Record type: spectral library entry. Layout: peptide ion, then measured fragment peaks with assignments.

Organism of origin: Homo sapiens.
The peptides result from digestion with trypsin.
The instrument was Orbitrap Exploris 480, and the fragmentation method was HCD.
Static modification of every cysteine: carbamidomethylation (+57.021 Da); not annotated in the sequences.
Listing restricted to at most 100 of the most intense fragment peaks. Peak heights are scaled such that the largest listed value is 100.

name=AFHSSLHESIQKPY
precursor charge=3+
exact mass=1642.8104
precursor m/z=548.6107
{110.071, 76} immonium H / {116.071, 6} / {120.080, 51} immonium F / {129.102, 51} /
{130.086, 8} / {133.042, 8} / {136.075, 46} immonium Y / {143.118, 14} /
{147.112, 13} / {159.076, 30} / {162.102, 12} / {171.076, 8} /
{175.118, 8} / {187.070, 10} / {190.096, 9} / {191.118, 35} a2 /
{201.123, 10} / {207.111, 7} / {227.665, 6} / {230.113, 9} /
{234.144, 17} / {239.114, 7} / {239.148, 10} / {240.134, 26} /
{242.113, 12} / {242.150, 8} / {243.109, 12} / {257.161, 11} /
{279.133, 100} y2 / {300.127, 8} / {320.171, 24} / {329.181, 11} int(SIQ) /
{346.162, 13} / {347.226, 8} / {356.172, 18} b3 / {376.695, 11} /
{389.678, 9} / {390.689, 22} b7(2+) / {398.724, 18} / {407.228, 12} y3 /
{440.906, 33} / {441.233, 8} / {441.576, 14} / {448.273, 12} /
{470.573, 10} / {475.909, 49} y12(3+) / {498.729, 11} b9(2+) / {501.256, 8} y8(2+) /
{510.244, 8} / {525.261, 20} / {532.258, 10} / {535.288, 10} y4 /
{539.753, 8} / {540.297, 32} / {540.786, 11} / {542.942, 10} /
{544.308, 23} / {550.290, 10} / {551.773, 7} / {562.269, 8} /
{565.797, 10} / {574.300, 8} / {577.297, 11} / {625.313, 12} b6-18 /
{641.295, 9} / {643.324, 10} b6 / {644.828, 14} y11(2+) / {660.852, 21} /
{678.340, 13} / {691.308, 10} / {698.361, 8} / {713.359, 19} y12(2+) /
{735.401, 11} y6 / {750.337, 9} / {754.378, 9} / {796.436, 11} /
{864.440, 14} y7 / {870.432, 23} / {882.444, 13} / {913.403, 13} /
{914.426, 10} / {999.442, 32} / {1073.438, 13} / {1147.575, 9}
Match probability: 99%

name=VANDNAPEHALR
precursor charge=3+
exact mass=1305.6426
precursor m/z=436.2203
{110.071, 20} immonium H / {120.080, 10} / {127.086, 60} / {129.102, 17} /
{130.884, 6} / {131.117, 15} / {136.075, 10} / {143.117, 50} a2 /
{147.112, 15} / {155.082, 7} / {157.097, 16} / {171.112, 26} b2 /
{175.118, 28} y1 / {176.124, 6} / {185.092, 7} / {185.165, 15} /
{187.143, 7} / {208.095, 8} / {230.076, 24} int(ND) / {242.149, 20} /
{244.165, 8} / {256.130, 21} / {307.161, 8} / {316.666, 10} /
{330.662, 7} / {344.120, 15} int(NDN) / {355.163, 9} / {359.198, 13} /
{361.700, 27} y6(2+) / {370.690, 25} / {387.188, 9} / {390.707, 6} /
{397.217, 11} y7(2+) / {415.157, 15} int(ANDN) / {418.194, 9} / {419.724, 11} /
{426.732, 13} / {427.226, 7} / {428.707, 8} / {458.234, 11} /
{486.194, 8} / {489.277, 13} / {493.740, 10} / {494.235, 9} /
{496.298, 13} y4 / {502.242, 22} / {502.742, 47} y9-18(2+) / {511.750, 14} y9(2+) /
{515.291, 14} / {535.244, 22} / {551.744, 10} / {557.753, 10} /
{558.258, 34} b11-17(2+) / {558.747, 14} / {560.259, 15} y10-17(2+) / {567.261, 34} /
{567.774, 10} / {568.774, 16} y10(2+) / {595.779, 11} y11-17(2+) / {603.318, 16} /
{604.301, 25} / {625.333, 14} y5 / {630.321, 67} / {644.297, 17} /
{648.326, 11} / {686.371, 11} / {715.364, 12} / {722.390, 100} y6 /
{741.362, 14} / {774.375, 19} / {793.428, 14} y7 / {907.470, 15} y8 /
{1022.493, 12} y9
Match probability: 99%

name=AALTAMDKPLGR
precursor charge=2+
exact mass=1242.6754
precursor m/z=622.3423
{115.087, 13} a2 / {129.102, 16} / {143.082, 16} b2 / {158.721, 7} /
{175.119, 14} y1 / {180.026, 6} / {183.149, 8} int(PL-28) / {198.087, 7} /
{211.144, 10} int(PL) / {215.139, 15} int(LT) / {216.097, 8} / {227.684, 12} /
{241.085, 8} / {256.166, 23} b3 / {268.164, 11} int(PLG) / {269.556, 7} /
{315.167, 8} / {339.203, 19} b4-18 / {343.207, 12} y6(2+) / {344.213, 23} /
{357.214, 16} b4 / {410.241, 22} b5-18 / {412.271, 7} / {428.252, 15} b5 /
{439.396, 7} / {442.273, 56} y4 / {444.245, 22} y8(2+) / {494.765, 65} y9(2+) /
{542.302, 11} y10-18(2+) / {551.303, 83} y10(2+) / {560.280, 15} / {570.370, 67} y5 /
{571.380, 18} / {586.825, 18} y11(2+) / {612.800, 8} / {613.335, 31} precursor-18(2+) /
{685.394, 57} y6 / {741.387, 9} / {741.886, 11} / {756.737, 13} /
{757.075, 9} / {798.429, 8} y7-18 / {816.431, 79} y7 / {817.451, 23} /
{841.927, 9} / {887.470, 88} y8 / {945.464, 11} / {945.986, 9} /
{988.516, 100} y9 / {1086.078, 9} / {1101.614, 14} y10 / {1162.615, 8}
Match probability: 99%